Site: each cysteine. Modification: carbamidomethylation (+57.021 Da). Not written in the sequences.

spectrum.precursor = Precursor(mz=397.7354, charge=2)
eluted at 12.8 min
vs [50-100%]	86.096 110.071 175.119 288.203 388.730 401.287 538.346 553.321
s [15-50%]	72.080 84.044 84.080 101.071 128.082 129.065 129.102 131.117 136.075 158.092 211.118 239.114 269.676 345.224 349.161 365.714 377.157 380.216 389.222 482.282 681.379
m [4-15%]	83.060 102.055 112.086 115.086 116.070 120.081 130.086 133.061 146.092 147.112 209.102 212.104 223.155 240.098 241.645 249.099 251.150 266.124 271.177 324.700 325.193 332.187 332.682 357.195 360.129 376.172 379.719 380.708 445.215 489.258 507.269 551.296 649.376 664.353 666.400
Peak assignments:
* 175.119 = y1
* 110.071 = imm(H)
* 538.346 = y4
* 86.096 = imm(L/I)
* 288.203 = y2
* 388.730 = parent-H2O++
* 269.676 = y4++
* 84.044 = imm(Q-NH3)
* 239.114 = b3-H2O
* 389.222 = parent-NH3++
* 101.071 = a2
* 129.065 = b2
* 158.092 = y1-NH3
* 223.155 = int. LH-CO
* 251.150 = int. LH
* 271.177 = y2-NH3
* 325.193 = y5-NH3++
* 112.086 = imm(R-NH3)
* 666.400 = y5
* 240.098 = b3-NH3
* 507.269 = b5
* 649.376 = y5-NH3
* 489.258 = b5-H2O
Peptide candidates:
#1 AGQLHLR, 60%
#2 AGQHLLR, 10%

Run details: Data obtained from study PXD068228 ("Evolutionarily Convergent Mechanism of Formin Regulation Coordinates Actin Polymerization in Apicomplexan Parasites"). Sample species: Toxoplasma gondii ME49. Experimental condition: strain: ME49; extract: in-gel tryptic digest. enzyme=trypsin. Instrument = Orbitrap Eclipse.